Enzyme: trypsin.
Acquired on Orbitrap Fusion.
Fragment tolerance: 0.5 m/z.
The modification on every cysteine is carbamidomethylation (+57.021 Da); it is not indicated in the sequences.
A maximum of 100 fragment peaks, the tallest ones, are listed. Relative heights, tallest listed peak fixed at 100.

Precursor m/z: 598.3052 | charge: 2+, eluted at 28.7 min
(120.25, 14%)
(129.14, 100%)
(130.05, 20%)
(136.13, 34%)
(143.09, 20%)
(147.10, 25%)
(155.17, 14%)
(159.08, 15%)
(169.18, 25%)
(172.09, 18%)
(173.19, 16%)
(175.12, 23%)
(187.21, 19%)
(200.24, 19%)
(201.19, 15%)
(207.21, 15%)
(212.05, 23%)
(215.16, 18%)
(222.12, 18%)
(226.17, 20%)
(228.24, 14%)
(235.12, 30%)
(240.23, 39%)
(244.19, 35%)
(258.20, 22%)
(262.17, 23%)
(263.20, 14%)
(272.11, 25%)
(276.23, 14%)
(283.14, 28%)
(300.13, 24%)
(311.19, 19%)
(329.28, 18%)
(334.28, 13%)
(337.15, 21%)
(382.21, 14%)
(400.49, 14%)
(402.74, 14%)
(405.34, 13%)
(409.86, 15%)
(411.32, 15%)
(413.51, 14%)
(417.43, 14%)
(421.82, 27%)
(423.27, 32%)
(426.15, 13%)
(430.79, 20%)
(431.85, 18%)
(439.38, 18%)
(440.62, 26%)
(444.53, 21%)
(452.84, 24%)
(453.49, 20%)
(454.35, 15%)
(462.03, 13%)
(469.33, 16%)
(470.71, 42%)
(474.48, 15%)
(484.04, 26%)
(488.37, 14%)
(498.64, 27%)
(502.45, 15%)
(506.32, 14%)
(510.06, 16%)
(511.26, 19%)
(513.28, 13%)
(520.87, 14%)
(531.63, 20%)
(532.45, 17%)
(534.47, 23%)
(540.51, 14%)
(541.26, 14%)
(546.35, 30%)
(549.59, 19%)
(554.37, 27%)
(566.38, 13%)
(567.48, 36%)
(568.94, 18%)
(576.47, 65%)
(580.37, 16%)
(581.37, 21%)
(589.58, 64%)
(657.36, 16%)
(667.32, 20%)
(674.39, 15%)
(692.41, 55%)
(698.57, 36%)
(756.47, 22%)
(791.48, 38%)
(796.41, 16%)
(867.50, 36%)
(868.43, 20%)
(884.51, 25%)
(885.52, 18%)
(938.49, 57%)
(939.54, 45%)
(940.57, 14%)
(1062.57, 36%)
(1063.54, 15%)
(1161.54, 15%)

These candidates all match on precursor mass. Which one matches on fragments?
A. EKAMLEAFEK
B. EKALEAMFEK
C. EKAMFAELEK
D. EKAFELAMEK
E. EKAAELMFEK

Candidate E: EKAAELMFEK.

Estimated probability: 0.99
Peak labels: 147.10: y1, 276.23: y2, 423.27: y3, 554.37: y4, 667.32: y5, 796.41: y6, 867.50: y7, 938.49: y8, 258.20: b2, 329.28: b3, 129.14: y1-H2O, 240.23: b2-H2O, 311.19: b3-H2O, 382.21: b4-H2O, 511.26: b5-H2O, 756.47: b7-NH3, 589.58: p-H2O++, 120.25: immonium F, 868.43: y7 13C